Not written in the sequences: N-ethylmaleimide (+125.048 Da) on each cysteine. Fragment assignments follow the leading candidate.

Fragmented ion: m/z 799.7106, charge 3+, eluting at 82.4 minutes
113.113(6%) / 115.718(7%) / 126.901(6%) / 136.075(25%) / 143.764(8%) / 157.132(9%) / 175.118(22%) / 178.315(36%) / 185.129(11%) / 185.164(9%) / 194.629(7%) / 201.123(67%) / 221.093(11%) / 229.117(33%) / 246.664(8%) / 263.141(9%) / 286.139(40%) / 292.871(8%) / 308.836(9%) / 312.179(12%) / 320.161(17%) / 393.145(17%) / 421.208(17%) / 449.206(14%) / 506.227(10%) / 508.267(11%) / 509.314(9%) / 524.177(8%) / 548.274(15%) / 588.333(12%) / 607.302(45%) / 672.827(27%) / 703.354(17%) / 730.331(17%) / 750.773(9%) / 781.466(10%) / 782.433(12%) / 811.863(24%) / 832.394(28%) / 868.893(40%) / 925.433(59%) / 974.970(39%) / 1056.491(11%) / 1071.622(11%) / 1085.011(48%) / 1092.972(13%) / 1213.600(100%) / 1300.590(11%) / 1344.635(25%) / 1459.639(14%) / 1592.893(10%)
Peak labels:
- imm. Y, 136.075
- y(1), 175.118
- a(2), 201.123
- int GY, 221.093
- b(2), 229.117
- int YV, 263.141
- b(3), 286.139
- y(2), 312.179
- int GYV, 320.161
- a(4), 421.208
- b(4), 449.206
- int INYD, 506.227
- b(5), 548.274
- y(4), 588.333
- y(10)++, 607.302
- y(11)++, 672.827
- y(5), 703.354
- y(12)++, 730.331
- y(13)++, 811.863
- y(6), 832.394
- y(14)++, 868.893
- y(15)++, 925.433
- y(16)++, 974.970
- y(17)++, 1056.491
- y(18)++, 1085.011
- y(10), 1213.600
- y(11), 1344.635
- y(12), 1459.639
Peptide candidates:
- DIGYVINYDMPNGIEDYIHR: 99%
Formula: C107H157N27O34S; Calculated mass: 2396.1107 Da; Precursor mass error: -0.3 ppm; Explained intensity: 76%; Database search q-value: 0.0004; Precursor neutral mass: 2396.110 Da

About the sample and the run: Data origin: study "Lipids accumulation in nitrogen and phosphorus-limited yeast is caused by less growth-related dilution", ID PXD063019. Species in the dataset: Yarrowia lipolytica and Rhodotorula toruloides. Cleaved with trypsin. Ions fragmented via HCD.